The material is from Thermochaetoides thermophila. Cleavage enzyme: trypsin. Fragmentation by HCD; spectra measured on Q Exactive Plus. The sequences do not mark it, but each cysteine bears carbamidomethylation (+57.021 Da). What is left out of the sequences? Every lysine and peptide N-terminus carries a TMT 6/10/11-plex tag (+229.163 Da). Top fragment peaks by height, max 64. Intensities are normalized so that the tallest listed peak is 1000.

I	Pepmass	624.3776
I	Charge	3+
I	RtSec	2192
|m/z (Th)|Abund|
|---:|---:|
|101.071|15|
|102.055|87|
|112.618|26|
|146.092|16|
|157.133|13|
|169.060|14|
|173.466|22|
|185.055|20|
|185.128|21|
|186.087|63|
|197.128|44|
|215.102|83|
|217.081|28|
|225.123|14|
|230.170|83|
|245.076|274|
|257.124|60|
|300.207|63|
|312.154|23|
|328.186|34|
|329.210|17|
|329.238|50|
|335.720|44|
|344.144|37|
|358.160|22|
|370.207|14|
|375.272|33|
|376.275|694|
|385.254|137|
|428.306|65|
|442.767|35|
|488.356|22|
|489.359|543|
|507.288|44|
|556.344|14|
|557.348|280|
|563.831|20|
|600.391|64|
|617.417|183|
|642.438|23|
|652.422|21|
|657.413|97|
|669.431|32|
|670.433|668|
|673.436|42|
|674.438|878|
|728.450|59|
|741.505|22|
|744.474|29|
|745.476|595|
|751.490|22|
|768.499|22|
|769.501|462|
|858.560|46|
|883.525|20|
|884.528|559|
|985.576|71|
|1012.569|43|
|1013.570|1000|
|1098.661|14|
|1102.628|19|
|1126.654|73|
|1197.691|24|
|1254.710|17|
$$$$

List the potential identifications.
VVELVDEIAGQLK, probability 99%

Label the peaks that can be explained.
376.275 (y1), 489.359 (y2), 617.417 (y3), 674.438 (y4), 745.476 (y5), 858.560 (y6), 1102.628 (y8), 329.238 (b1), 428.306 (b2), 557.348 (b3), 670.433 (b4), 769.501 (b5), 884.528 (b6), 1013.570 (b7), 1126.654 (b8), 1197.691 (b9), 1254.710 (b10), 600.391 (y3-NH3), 657.413 (y4-NH3), 329.210 (y4-NH3++), 728.450 (y5-NH3), 652.422 (b4-H2O), 751.490 (b5-H2O), 642.438 (a4), 741.505 (a5), 985.576 (a7), 1098.661 (a8), 157.133 (int(IA-CO)), 185.128 (int(IA)), 186.087 (int(GQ)), 215.102 (int(VD)), 217.081 (int(DE-CO)), 245.076 (int(DE)), 257.124 (int(AGQ)), 328.186 (int(LVD)), 344.144 (int(VDE)), 358.160 (int(DEI)), 370.207 (int(IAGQ)), 101.071 (imm. Q), 102.055 (imm. E), 230.170 (tag ion)